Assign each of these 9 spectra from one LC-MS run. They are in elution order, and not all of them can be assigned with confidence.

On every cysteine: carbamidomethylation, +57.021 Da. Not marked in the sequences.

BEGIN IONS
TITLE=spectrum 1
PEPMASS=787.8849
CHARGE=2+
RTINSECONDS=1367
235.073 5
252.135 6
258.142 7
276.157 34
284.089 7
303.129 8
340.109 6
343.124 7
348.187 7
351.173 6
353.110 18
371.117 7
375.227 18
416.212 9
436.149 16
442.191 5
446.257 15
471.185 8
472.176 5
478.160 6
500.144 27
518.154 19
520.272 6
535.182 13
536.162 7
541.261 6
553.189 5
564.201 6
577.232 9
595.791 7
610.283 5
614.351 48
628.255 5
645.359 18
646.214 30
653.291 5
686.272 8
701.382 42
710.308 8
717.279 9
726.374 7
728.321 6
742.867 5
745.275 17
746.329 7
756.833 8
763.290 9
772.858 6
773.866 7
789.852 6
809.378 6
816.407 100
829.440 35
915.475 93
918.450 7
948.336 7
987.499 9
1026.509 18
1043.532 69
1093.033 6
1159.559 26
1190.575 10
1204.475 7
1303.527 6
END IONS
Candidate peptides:
- ISSQN[+0.9840]GASPSPSLNSK [0.75]
Measured neutral mass: 1573.755 Da
Assignments:
348.187 → y_3+
416.212 → b_4+
645.359 → y_6+
728.321 → b_8-H2O+
746.329 → b_8+
829.440 → y_8+
987.499 → y_10+
1026.509 → y_11-H2O+
1159.559 → y_12+

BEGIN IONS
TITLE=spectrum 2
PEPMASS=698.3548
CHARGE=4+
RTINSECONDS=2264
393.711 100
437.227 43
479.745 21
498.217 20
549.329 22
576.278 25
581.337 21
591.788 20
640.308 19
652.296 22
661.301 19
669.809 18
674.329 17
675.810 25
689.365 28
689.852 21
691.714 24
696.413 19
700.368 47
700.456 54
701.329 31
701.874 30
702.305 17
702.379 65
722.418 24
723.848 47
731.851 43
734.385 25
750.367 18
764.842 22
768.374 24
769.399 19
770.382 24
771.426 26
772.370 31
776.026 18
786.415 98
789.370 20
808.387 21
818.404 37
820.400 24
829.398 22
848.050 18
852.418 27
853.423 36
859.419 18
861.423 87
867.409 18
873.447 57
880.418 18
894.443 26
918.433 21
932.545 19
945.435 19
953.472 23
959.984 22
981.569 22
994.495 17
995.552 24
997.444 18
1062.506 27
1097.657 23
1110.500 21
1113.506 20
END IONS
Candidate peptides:
- EKPQN[+0.9840]GISNSGTHLAVSPVSPLM[+15.9949]APGGK [0.65]
- EKPQNGISN[+0.9840]SGTHLAVSPVSPLM[+15.9949]APGGK [0.20]
The peaks do not settle the modification site.
Measured neutral mass: 2789.390 Da
Assignments under the best match:
393.711 → y_8++
437.227 → y_9++
576.278 → y_6+
689.365 → y_7+
722.418 → y_8-CH4SO+
723.848 → b_14-H2O++
786.415 → y_8+
852.418 → b_17-H2O++
861.423 → b_17++
873.447 → y_9+
959.984 → y_20-NH3++
994.495 → b_20-NH3++
1113.506 → b_11+

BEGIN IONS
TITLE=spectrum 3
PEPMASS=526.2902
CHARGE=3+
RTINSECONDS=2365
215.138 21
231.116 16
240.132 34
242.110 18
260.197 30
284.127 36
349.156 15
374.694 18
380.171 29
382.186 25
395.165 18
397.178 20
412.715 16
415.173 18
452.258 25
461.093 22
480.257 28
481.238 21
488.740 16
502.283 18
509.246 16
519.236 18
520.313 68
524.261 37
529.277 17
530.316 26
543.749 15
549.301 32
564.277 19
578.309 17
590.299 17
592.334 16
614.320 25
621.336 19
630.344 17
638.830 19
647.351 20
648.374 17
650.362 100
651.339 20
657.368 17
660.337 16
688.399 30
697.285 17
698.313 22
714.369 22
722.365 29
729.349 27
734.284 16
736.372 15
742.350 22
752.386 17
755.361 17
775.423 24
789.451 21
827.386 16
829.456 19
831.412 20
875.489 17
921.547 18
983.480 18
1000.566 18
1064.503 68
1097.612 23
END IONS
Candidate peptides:
- LASHAPPVFHPYIK [0.65]
Measured neutral mass: 1575.849 Da
Assignments:
260.197 → y_2+
452.258 → y_7++
480.257 → b_5+
520.313 → y_4+
529.277 → b_10++
657.368 → y_5+
1000.566 → y_8+
1097.612 → y_9+

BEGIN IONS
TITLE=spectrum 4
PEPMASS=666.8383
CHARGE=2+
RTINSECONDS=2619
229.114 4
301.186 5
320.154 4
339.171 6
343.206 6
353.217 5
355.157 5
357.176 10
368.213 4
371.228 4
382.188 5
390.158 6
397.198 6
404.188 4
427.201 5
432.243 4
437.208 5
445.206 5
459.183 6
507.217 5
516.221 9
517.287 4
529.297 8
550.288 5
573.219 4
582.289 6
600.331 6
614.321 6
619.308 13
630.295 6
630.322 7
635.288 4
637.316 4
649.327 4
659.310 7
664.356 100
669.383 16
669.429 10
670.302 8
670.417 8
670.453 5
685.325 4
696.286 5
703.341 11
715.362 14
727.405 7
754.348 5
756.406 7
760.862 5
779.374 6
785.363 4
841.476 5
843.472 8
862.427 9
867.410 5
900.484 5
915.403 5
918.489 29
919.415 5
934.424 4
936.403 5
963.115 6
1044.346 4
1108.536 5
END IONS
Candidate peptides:
- LDQ[+0.9840]IFDAPDAVK [0.50]
- LDQIFDAPDAVK isolated at M+1 [0.40]
Deamidation and a 13C precursor both add about 1 Da.
Measured neutral mass: 1331.662 Da
Assignments under the best match:
229.114 → b_2+
432.243 → y_4+
529.297 → y_5+
600.331 → y_6+
715.362 → y_7+
862.427 → y_8+

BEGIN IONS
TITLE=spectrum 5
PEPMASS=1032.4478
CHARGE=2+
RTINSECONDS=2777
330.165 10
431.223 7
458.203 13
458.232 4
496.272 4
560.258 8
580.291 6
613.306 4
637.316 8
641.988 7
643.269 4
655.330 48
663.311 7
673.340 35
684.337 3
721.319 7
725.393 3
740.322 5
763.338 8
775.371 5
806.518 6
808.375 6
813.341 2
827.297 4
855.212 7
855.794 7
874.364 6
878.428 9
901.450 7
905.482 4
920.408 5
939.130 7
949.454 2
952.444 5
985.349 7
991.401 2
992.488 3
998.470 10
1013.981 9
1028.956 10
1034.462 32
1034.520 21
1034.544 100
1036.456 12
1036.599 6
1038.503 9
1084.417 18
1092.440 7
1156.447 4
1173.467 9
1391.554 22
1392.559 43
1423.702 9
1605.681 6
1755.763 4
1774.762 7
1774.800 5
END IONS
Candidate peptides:
- TDLETLPDSGN[+0.9840]GGSNESVAAE [0.80]
Measured neutral mass: 2062.881 Da
Assignments:
330.165 → b_3+
560.258 → b_5+
655.330 → b_6-H2O+
673.340 → b_6+
1092.440 → y_12+
1391.554 → y_15+
1605.681 → y_17+
1774.762 → b_18+

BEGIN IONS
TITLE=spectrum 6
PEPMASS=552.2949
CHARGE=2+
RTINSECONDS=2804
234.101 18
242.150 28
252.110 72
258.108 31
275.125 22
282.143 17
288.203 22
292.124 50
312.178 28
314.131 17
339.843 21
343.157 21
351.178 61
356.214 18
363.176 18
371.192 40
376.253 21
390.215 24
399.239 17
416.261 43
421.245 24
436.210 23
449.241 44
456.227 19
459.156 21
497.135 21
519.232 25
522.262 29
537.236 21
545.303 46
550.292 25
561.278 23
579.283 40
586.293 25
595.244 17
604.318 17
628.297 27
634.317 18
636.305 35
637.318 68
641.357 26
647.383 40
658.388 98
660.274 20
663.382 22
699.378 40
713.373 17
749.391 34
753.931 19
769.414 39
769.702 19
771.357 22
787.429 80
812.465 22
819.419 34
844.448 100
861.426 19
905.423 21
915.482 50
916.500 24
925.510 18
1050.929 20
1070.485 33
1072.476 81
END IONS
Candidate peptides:
- YQILHHHR [0.85]
Bonds covered: 5 of 7
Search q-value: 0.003
Measured neutral mass: 1102.575 Da
Cleavage: one end was not made by the enzyme
Order not shown by the fragments: Y1-Q2, H7-R8
Assignments:
292.124 → b_2+
312.178 → y_2+
449.241 → y_3+
456.227 → b_7-H2O++
586.293 → y_4+
699.378 → y_5+
812.465 → y_6+

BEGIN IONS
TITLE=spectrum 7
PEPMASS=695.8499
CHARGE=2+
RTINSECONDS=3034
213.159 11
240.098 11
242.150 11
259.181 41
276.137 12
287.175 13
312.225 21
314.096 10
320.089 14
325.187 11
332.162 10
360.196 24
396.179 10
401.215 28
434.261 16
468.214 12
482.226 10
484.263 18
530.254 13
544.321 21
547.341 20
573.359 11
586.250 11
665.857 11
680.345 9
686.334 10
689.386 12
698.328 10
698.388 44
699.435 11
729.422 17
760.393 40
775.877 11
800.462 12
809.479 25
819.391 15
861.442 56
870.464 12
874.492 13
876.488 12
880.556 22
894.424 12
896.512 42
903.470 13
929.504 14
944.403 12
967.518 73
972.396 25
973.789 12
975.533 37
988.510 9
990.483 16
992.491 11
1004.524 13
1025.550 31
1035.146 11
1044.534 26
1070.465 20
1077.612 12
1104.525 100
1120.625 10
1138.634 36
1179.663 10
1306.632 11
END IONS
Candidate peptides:
- [+26.0157]-LFNETSEALGGAR [0.80]
Measured neutral mass: 1389.685 Da
Assignments:
242.150 → internal ALG
259.181 → a_2+
287.175 → b_2+
360.196 → y_4+
401.215 → b_3+
530.254 → b_4+
544.321 → y_6+
760.393 → y_8+
861.442 → y_9+
990.483 → y_10+
1104.525 → y_11+

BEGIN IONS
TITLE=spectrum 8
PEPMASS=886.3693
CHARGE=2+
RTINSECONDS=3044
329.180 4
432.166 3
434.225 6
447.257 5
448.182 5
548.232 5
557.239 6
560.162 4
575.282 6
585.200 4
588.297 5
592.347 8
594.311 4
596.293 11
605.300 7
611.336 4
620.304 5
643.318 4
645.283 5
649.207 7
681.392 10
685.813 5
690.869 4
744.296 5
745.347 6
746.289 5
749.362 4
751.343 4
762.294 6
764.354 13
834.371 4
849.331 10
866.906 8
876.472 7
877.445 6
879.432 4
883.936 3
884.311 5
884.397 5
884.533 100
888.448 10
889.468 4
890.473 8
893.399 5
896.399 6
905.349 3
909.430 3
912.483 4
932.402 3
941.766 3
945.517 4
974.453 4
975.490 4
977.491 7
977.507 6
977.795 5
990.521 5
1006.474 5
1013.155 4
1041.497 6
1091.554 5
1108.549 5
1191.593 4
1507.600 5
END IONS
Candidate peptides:
- EM[+15.9949]EDGALSSAAEEGNFV [0.60]
Measured neutral mass: 1770.724 Da
Assignments:
548.232 → y_5-NH3+
560.162 → b_5-H2O+
649.207 → b_6+
744.296 → b_7-H2O+
762.294 → b_7+
849.331 → b_8+
1507.600 → b_15+

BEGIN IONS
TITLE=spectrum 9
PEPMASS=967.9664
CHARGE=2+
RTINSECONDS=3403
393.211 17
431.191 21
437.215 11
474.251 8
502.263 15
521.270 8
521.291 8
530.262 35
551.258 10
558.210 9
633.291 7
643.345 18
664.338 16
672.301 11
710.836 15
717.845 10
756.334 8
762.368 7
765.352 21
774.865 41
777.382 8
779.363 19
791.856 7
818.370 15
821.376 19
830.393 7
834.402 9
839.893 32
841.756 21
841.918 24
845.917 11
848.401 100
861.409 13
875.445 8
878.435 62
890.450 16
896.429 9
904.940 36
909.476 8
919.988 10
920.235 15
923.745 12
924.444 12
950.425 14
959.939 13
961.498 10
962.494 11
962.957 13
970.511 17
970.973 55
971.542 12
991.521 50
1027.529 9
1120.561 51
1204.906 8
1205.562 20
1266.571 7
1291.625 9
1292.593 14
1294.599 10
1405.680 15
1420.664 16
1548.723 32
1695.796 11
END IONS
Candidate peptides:
- [+26.0157]-FAADVLSGGDTSTNVETPK [0.35]
Measured neutral mass: 1933.918 Da
Assignments:
431.191 → b_4+
474.251 → y_4+
502.263 → a_5+
530.262 → b_5+
643.345 → b_6+
845.917 → y_17++
875.445 → y_8+
1205.562 → y_12+
1292.593 → y_13+
1405.680 → y_14+

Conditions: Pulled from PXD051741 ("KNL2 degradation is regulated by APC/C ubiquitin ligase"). Taxonomy: Arabidopsis thaliana. Sample conditions: extract: IgG bead affinity purification, in-gel tryptic digest. Digested with trypsin. The instrument in this experiment was maXis.